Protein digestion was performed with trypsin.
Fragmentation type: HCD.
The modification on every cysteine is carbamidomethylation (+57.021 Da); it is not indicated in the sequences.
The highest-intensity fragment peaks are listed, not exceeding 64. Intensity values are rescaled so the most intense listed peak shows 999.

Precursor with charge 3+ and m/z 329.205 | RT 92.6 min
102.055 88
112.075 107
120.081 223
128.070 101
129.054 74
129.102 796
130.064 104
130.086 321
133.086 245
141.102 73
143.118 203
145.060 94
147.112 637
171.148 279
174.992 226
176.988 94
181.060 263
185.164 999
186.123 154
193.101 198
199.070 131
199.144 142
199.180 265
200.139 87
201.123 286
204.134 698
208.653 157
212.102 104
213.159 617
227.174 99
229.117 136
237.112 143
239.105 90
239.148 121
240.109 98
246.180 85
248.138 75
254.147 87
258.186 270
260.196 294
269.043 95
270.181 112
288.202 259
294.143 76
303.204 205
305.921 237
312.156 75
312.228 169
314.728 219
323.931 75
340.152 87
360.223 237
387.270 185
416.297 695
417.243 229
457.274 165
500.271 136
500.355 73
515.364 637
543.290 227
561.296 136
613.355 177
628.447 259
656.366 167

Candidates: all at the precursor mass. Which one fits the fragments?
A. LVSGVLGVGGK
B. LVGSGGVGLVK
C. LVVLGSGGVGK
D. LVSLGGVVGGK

Answer: C

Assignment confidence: secure
Peak annotations: {"129.102": "y1-H2O", "130.086": "y1-NH3", "147.112": "y1", "185.164": "a2", "186.123": "y2-H2O", "204.134": "y2", "213.159": "b2", "270.181": "internal-VLG", "303.204": "y3", "312.228": "b3", "360.223": "y4", "417.243": "y5", "543.290": "y7-H2O", "561.296": "y7", "656.366": "y8-H2O"}